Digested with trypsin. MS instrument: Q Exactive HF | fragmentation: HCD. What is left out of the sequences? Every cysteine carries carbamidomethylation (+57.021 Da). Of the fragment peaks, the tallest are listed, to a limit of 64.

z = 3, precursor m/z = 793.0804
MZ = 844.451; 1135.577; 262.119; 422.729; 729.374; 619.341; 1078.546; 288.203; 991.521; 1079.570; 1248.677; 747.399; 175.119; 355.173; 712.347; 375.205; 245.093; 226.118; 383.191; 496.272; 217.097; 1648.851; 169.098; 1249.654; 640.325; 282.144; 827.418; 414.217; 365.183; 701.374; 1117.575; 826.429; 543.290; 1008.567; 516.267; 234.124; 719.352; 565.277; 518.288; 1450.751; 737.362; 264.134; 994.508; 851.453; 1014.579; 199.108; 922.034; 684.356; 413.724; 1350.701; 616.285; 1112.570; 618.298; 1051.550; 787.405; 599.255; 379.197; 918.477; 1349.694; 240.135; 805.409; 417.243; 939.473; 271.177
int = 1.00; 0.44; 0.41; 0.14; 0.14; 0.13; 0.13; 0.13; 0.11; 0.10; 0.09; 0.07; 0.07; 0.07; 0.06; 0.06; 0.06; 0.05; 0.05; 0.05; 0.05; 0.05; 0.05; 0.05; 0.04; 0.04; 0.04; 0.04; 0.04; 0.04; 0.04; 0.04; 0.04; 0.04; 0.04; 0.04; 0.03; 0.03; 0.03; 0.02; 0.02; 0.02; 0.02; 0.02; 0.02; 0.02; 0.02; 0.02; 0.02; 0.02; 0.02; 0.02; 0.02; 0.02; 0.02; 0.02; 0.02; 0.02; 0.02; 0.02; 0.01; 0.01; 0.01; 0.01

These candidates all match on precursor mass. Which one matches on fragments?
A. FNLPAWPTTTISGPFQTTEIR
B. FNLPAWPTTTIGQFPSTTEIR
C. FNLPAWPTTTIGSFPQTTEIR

C, FNLPAWPTTTIGSFPQTTEIR. Ion types: b and y; matched: 18 for A, 16 for B and 21 for C.

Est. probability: 0.99
Annotation: y1+ = 175.119, y2+ = 288.203, y3+ = 417.243, y4+ = 518.288, y5+ = 619.341, y6+ = 747.399, y7+ = 844.451, y7++ = 422.729, y8+ = 991.521, y8++ = 496.272, y9+ = 1078.546, y10+ = 1135.577, y11+ = 1248.677, y12+ = 1349.694, y13+ = 1450.751, y15+ = 1648.851, b2+ = 262.119, b3+ = 375.205, b5+ = 543.290, b6+ = 729.374, b7+ = 826.429, y2-NH3+ = 271.177, y7-NH3+ = 827.418, y7-H2O++ = 413.724, y7-NH3++ = 414.217, y10-H2O+ = 1117.575, b2-NH3+ = 245.093, b6-NH3+ = 712.347, a2+ = 234.124, a6+ = 701.374, p-NH3+++ = 787.405, internal PA = 169.098, internal PT = 199.108, internal PQ = 226.118, y12+ isotope = 1350.701